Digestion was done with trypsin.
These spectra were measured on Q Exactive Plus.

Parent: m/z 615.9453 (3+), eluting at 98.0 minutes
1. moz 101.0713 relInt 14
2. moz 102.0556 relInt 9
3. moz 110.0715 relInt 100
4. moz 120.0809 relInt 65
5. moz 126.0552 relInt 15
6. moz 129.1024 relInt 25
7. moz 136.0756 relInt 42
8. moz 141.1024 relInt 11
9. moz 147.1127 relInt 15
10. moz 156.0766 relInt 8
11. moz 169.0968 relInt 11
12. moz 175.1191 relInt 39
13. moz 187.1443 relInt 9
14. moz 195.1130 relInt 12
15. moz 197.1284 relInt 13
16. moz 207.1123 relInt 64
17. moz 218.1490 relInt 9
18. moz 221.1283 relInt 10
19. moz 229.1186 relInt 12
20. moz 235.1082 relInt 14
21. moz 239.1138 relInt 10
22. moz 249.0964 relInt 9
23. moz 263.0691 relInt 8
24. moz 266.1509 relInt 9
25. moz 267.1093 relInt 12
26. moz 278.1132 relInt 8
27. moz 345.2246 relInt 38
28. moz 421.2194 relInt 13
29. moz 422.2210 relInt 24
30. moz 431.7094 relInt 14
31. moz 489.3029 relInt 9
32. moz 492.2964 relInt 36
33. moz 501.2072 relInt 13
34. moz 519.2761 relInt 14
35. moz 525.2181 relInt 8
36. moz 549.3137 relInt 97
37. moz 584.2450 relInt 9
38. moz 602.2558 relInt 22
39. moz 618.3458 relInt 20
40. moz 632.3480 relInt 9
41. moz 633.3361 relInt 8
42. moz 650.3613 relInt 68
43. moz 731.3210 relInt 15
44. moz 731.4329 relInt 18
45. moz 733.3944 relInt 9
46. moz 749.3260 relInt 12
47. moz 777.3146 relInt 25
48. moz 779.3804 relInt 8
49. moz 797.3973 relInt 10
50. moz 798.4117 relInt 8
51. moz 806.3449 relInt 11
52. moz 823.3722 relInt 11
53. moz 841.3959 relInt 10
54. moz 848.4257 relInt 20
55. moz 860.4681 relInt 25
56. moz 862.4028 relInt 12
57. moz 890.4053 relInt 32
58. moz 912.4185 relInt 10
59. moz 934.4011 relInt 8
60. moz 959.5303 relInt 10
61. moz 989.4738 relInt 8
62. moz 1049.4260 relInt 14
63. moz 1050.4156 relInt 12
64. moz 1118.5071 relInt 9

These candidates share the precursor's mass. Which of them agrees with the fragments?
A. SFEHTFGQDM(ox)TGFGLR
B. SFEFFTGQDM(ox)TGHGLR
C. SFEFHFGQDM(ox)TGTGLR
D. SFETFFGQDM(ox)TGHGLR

The answer is A. Totals of matched b and y ions: 15 for A, 3 for B, 3 for C and 3 for D.

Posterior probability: 0.99
Peak labels:
m/z 101.0713: Q immonium
m/z 102.0556: E immonium
m/z 110.0715: H immonium
m/z 120.0809: F immonium
m/z 175.1191: y1
m/z 207.1123: a2
m/z 235.1082: b2
m/z 239.1138: int HT
m/z 249.0964: int EH-18
m/z 263.0691: int DM(ox)
m/z 267.1093: int EH
m/z 345.2246: y3
m/z 492.2964: y4
m/z 501.2072: b4
m/z 525.2181: b9^2+
m/z 549.3137: y5
m/z 584.2450: b5-18
m/z 602.2558: b5
m/z 632.3480: y6-18
m/z 633.3361: y6-17
m/z 650.3613: y6
m/z 731.3210: b6-18
m/z 733.3944: y7-64
m/z 749.3260: b6
m/z 779.3804: y7-18
m/z 797.3973: y7
m/z 806.3449: b7
m/z 848.4257: y8-64
m/z 912.4185: y8
m/z 934.4011: b8
m/z 1049.4260: b9